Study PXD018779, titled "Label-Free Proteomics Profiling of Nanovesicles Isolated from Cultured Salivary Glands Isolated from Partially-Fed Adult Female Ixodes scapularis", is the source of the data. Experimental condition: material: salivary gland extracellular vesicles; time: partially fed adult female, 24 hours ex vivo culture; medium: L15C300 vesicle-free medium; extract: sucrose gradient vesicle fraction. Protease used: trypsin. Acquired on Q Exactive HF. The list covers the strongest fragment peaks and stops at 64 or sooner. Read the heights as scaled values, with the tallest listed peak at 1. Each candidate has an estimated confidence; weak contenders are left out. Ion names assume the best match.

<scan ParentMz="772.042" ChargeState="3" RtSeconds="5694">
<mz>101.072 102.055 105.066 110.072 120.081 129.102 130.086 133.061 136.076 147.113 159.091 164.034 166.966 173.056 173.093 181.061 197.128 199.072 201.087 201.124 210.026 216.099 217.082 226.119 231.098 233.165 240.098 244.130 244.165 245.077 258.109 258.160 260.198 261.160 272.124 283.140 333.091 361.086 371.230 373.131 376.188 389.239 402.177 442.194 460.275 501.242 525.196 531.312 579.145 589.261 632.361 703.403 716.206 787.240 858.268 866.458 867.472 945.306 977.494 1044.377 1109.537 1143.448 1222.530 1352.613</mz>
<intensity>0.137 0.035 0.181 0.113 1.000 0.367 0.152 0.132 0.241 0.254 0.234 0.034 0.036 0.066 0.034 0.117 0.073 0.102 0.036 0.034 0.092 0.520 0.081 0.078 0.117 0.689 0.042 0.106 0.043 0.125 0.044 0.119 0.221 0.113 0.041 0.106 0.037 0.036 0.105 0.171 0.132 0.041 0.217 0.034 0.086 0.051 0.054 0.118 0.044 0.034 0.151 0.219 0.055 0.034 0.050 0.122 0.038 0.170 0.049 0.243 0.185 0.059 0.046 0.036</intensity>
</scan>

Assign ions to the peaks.
- y1 +K, 147.11
- y2 +L, 260.20
- y3 +E, 389.24
- y4 +A, 460.28
- y5 +A, 531.31
- y6 +T, 632.36
- y7 +A, 703.40
- y8 +Y, 866.46
- y10 +DQ, 1109.54
- b2 +LF, 261.16
- b3 +D, 376.19
- y1-H2O, 129.10
- y1-NH3, 130.09
- y3-H2O, 371.23
- y9-NH3, 977.49
- a2, 233.17
- int. AT, 173.09
- int. DT-H2O, 199.07
- int. AE, 201.09
- int. DT, 217.08
- int. EQ-H2O, 240.10
- int. DK, 244.13
- int. DE, 245.08
- int. EQ, 258.11
- int. AAE, 272.12
- imm Q, 101.07
- imm E, 102.06
- imm F, 120.08
- imm Y, 136.08

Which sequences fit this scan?
LFDEQLDTDKDQYATAAELK
Confidence: secure, 99%
Competing matches: none in contention

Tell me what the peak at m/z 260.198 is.
Peak at m/z 260.198, assigned y2: the last 2 residues (LK), charge 1+.

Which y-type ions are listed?
y1, y2, y3, y4, y5, y6, y7, y8 and y10.